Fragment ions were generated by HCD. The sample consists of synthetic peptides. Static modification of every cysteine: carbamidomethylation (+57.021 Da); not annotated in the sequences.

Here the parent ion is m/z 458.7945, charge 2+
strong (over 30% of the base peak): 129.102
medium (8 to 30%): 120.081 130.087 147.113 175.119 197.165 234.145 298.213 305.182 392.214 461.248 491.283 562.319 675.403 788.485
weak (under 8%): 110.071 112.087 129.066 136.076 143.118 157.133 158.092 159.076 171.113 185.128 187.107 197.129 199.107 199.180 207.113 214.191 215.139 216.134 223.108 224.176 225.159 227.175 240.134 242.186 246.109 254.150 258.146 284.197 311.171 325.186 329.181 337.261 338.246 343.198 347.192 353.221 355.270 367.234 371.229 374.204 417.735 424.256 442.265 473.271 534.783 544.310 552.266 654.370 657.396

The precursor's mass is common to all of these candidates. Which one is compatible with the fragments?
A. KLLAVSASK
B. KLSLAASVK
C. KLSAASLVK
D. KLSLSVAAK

A, namely KLLAVSASK.

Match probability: 0.99
Explained peaks: 147.113 = y1 | 234.145 = y2 | 305.182 = y3 | 392.214 = y4 | 491.283 = y5 | 562.319 = y6 | 675.403 = y7 | 788.485 = y8 | 242.186 = b2 | 355.270 = b3 | 129.102 = y1-H2O | 130.087 = y1-NH3 | 216.134 = y2-H2O | 374.204 = y4-H2O | 473.271 = y5-H2O | 544.310 = y6-H2O | 657.396 = y7-H2O | 224.176 = b2-H2O | 225.159 = b2-NH3 | 337.261 = b3-H2O | 338.246 = b3-NH3 | 214.191 = a2 | 240.134 = int. AVS-H2O | 246.109 = int. SAS | 258.146 = int. AVS | 284.197 = int. LAV | 298.213 = int. LLA | 329.181 = int. AVSA | 371.229 = int. LAVS